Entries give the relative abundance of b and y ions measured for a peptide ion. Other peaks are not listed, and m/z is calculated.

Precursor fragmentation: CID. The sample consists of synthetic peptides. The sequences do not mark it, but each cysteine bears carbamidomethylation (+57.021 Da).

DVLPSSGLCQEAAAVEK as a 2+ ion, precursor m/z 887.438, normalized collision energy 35
276.155/1 [y2] 328.187/1 [b3] 375.224/1 [y3] 423.222/1 [y8(2+)] 425.239/1 [b4]
446.261/2 [y4] 503.237/1 [y9(2+)] 512.271/1 [b5] 517.298/1 [y5] 588.290/1 [y11(2+)]
588.335/1 [y6] 599.304/1 [b6] 631.806/1 [y12(2+)] 656.325/1 [b7] 675.322/1 [y13(2+)]
717.378/1 [y7] 723.848/100 [y14(2+)] 769.409/2 [b8] 780.390/18 [y15(2+)] 829.925/1 [y16(2+)]
845.436/1 [y8] 929.440/1 [b9] 1005.467/4 [y9] 1057.498/1 [b10] 1118.551/1 [y10]
1175.573/4 [y11] 1186.541/1 [b11] 1257.578/1 [b12] 1262.604/2 [y12] 1328.615/2 [b13]
1349.637/1 [y13] 1399.652/2 [b14] 1446.689/9 [y14] 1498.721/2 [b15] 1559.773/1 [y15]
1627.763/1 [b16]

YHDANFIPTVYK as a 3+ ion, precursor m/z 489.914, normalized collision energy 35
147.113/1 [y1] 208.582/1 [b3(2+)] 244.100/1 [b4(2+)] 301.122/1 [b5(2+)] 301.130/1 [b2]
304.176/17 [y5(2+)] 310.176/1 [y2] 360.718/3 [y6(2+)] 374.656/4 [b6(2+)] 409.245/2 [y3]
431.198/100 [b7(2+)] 434.252/1 [y7(2+)] 510.292/1 [y4] 526.792/1 [y9(2+)] 530.248/1 [b9(2+)]
584.306/1 [y10(2+)] 601.237/1 [b5] 607.345/92 [y5] 652.835/1 [y11(2+)] 720.429/2 [y6]
748.305/22 [b6] 861.389/5 [b7] 867.497/1 [y7]

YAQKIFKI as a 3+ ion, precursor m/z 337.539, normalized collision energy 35
132.102/3 [y1] 204.136/1 [y3(2+)] 235.108/13 [b2] 246.134/1 [b4(2+)] 260.678/9 [y4(2+)]
302.676/2 [b5(2+)] 324.726/3 [y5(2+)] 363.166/2 [b3] 376.211/1 [b6(2+)] 388.755/26 [y6(2+)]
407.265/17 [y3] 424.274/100 [y7(2+)] 440.258/3 [b7(2+)] 491.261/2 [b4] 520.349/3 [y4]
604.345/1 [b5] 648.444/1 [y5] 751.414/1 [b6]